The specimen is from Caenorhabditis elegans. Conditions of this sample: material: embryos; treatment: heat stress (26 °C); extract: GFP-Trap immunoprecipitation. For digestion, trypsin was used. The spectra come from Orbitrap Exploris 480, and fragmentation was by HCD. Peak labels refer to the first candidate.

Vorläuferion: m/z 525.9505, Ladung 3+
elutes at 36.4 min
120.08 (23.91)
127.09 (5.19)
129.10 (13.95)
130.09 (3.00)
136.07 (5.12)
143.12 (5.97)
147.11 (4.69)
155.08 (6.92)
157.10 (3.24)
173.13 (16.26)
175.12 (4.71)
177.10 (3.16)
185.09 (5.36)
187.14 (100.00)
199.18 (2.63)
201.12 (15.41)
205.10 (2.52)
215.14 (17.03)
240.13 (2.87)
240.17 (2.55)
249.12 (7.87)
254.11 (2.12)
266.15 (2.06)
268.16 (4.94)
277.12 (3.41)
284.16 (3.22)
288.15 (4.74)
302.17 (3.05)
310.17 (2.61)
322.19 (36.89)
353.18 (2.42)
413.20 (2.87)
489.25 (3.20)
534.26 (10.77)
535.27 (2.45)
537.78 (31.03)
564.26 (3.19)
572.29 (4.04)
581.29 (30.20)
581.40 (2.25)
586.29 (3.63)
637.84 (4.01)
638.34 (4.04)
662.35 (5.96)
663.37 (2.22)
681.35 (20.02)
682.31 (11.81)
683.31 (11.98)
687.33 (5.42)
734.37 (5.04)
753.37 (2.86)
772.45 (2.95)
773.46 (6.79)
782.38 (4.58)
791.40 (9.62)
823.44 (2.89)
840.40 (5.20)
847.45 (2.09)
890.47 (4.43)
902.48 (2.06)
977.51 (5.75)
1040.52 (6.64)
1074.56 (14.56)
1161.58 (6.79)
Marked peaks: 175.12 -> y1 +R; 322.19 -> y2 +F; 534.26 -> y4 +PD; 662.35 -> y5 +K; 791.40 -> y6 +E; 890.47 -> y7 +V; 977.51 -> y8 +S; 489.25 -> y8^2; 1074.56 -> y9 +P; 537.78 -> y9^2; 1161.58 -> y10 +S; 581.29 -> y10^2; 637.84 -> y11^2 +I; 681.35 -> y12^2 +S; 215.14 -> b2 +TL; 302.17 -> b3 +S; 572.29 -> y10-H2O^2; 284.16 -> b3-H2O; 187.14 -> a2; 157.10 -> int(SP-CO); 173.13 -> int(LS-CO); 185.09 -> int(SP); 201.12 -> int(LS); 288.15 -> int(SIS); 413.20 -> int(PSVE); 120.08 -> Imm-F; 638.34 -> y11^2+i
ID: TLSISPSVEKPDFR (prob. 99%)
Elemental formula: C70H114N18O23
Theoretical neutral mass: 1574.8304 Da
Matched intensity: 70%
Cleavages seen: 11 of 13
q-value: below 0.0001
Source protein: Probable methionine synthase (metr-1, Q09582)
Organism: Caenorhabditis elegans
Observed mass: 1574.830 Da
Order not shown by the fragments: T1-L2, P11-D12